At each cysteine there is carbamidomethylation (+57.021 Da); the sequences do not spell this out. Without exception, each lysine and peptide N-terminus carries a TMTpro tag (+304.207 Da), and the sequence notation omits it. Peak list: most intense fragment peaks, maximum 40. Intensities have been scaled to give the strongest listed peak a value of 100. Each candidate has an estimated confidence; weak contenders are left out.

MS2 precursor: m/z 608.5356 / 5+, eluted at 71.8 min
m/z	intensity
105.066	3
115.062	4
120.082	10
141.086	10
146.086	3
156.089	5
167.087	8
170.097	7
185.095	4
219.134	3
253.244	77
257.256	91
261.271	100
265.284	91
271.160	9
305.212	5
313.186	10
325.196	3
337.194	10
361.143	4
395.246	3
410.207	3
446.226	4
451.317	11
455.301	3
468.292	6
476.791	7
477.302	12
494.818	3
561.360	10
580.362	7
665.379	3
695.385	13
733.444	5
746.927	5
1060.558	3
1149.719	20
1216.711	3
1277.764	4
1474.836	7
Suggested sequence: DKTPVQSQQPSATAPAGADEK 90%
Chemical formula: C112[13C]21H219N29[15N]6O44
Precursor error: -2.8 ppm
Share of listed intensity explained: 15%
Backbone bonds with an ion: 7 of 20
Residues whose order the peaks leave open: D1-T3, P4-V5, S7-Q8, Q9-A18
Fragment assignments:
105.066	3	unknown
115.062	4	unknown
120.082	10	unknown
141.086	10	unknown
146.086	3	unknown
156.089	5	unknown
167.087	8	unknown
170.097	7	unknown
185.095	4	unknown
219.134	3	unknown
253.244	77	unknown
257.256	91	unknown
261.271	100	unknown
265.284	91	unknown
271.160	9	unknown
305.212	5	whole tag
313.186	10	unknown
325.196	3	unknown
337.194	10	unknown
361.143	4	unknown
395.246	3	unknown
410.207	3	unknown
446.226	4	unknown
451.317	11	y1
455.301	3	unknown
468.292	6	b3-H2O^2+
476.791	7	unknown
477.302	12	b3^2+
494.818	3	unknown
561.360	10	unknown
580.362	7	y2
665.379	3	unknown
695.385	13	y3
733.444	5	unknown
746.927	5	b8^2+
1060.558	3	unknown
1149.719	20	b5
1216.711	3	unknown
1277.764	4	b6
1474.836	7	b8-H2O

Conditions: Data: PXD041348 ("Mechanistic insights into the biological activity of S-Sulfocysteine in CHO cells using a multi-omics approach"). The sample was obtained from Cricetulus griseus. Recorded for this sample: run type: fraction series; strain: CHO-K1 GS; material: cells; extract: tryptic peptides, high pH reversed-phase fraction; fraction: fraction 2. Digest: trypsin. Acquisition was done on timsTOF Pro.